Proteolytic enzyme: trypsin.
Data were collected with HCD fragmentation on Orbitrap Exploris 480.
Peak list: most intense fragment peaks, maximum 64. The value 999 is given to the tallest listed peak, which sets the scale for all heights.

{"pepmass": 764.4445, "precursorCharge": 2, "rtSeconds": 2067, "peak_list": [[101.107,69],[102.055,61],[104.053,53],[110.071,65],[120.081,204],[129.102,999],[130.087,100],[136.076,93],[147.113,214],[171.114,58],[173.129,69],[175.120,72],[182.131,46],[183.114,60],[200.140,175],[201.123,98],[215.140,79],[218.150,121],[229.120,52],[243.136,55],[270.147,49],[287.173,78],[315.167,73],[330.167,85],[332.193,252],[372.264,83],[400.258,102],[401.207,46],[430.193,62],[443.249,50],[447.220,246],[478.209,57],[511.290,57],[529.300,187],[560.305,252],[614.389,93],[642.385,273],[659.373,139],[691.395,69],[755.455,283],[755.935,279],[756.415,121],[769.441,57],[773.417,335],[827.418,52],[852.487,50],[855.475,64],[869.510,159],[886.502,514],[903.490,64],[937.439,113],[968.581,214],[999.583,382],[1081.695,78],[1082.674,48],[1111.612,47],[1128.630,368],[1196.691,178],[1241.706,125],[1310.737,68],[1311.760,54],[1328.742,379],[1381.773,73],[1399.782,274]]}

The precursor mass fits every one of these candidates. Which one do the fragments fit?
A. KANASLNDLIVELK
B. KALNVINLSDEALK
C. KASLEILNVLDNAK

Result: C, KASLEILNVLDNAK. Ion types: b and y; matched: 6 for A, 6 for B and 24 for C.

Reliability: 99%
Fragment annotation: 129.102 is y(1)-18 | 886.502 is y(8) | 999.583 is y(9) | 1328.742 is y(12) | 1128.630 is y(10) | 773.417 is y(7) | 755.935 is prec-17^2 | 1399.782 is y(13) | 642.385 is b(6) | 332.193 is y(3) | 560.305 is y(5) | 447.220 is y(4) | 147.113 is y(1) | 968.581 is b(9) | 529.300 is b(5) | 1196.691 is b(11) | 200.140 is b(2) | 869.510 is b(8) | 659.373 is y(6) | 1241.706 is y(11) | 218.150 is y(2) | 400.258 is b(4) | 130.087 is y(1)-17 | 201.123 is y(2)-17 | 614.389 is a(6) | 330.167 is internal SLE | 372.264 is a(4) | 215.140 is internal LE-28 | 287.173 is b(3) | 1381.773 is b(13) | 315.167 is y(3)-17 | 101.107 is a(1) | 691.395 is b(13)^2 | 1310.737 is b(12) | 430.193 is y(4)-17 | 102.055 is imm(E) | 183.114 is b(2)-17 | 511.290 is b(5)-18 | 243.136 is internal LE | 229.120 is internal LD | 443.249 is internal SLEI | 852.487 is b(8)-17 | 270.147 is b(3)-17 | 1111.612 is y(10)-17 | 401.207 is internal ASLE | 182.131 is b(2)-18